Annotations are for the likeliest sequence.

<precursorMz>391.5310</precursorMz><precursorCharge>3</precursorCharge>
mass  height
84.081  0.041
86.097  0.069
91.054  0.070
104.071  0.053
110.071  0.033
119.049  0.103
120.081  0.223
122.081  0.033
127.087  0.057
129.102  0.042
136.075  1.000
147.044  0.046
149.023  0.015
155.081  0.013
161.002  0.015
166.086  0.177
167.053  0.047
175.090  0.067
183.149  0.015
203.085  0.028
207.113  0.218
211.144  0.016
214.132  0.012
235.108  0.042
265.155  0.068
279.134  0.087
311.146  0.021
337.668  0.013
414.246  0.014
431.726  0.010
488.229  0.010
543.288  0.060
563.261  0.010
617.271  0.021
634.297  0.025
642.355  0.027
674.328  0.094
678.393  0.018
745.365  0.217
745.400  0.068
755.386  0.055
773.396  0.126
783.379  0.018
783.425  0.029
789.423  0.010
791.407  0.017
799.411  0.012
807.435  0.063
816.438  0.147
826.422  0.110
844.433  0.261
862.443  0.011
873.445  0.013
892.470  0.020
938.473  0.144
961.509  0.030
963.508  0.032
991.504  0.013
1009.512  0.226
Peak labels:
166.086: y1
265.155: y2
678.393: y5
807.435: y6
938.473: y7
1009.512: y8
235.108: b2
789.423: y6-18
991.504: y8-18
207.113: a2
175.090: int AM-28
203.085: int AM
414.246: int REK
488.229: int AMER
543.288: int EREK
84.081: imm K-17
120.081: imm F
136.075: imm Y
Best match: YAMEREKVF (99%)
Elemental formula: C53H81N13O15S
Calculated monoisotopic mass: 1171.5696 Da
Error: +1.4 ppm
Matched intensity: 53%
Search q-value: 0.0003
Protein's organism: Homo sapiens
Observed mass: 1171.571 Da
Residues the ladder does not order: R5-K7

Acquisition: The study's record names Homo sapiens and Human immunodeficiency virus 1. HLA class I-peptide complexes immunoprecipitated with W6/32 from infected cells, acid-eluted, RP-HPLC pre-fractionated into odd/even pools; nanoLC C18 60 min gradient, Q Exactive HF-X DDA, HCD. Experimental condition: strain: CD4.221-C*12:02; material: B lymphoblastoid cells; treatment: HIV-1 NL4-3 PolV472A infection; genotype: virus Pol V472A mutant; time: 3 days post infection; extract: HLA class I peptides (W6/32 immunoprecipitation); fraction: even fraction pool. Measurement was carried out with no protease digestion.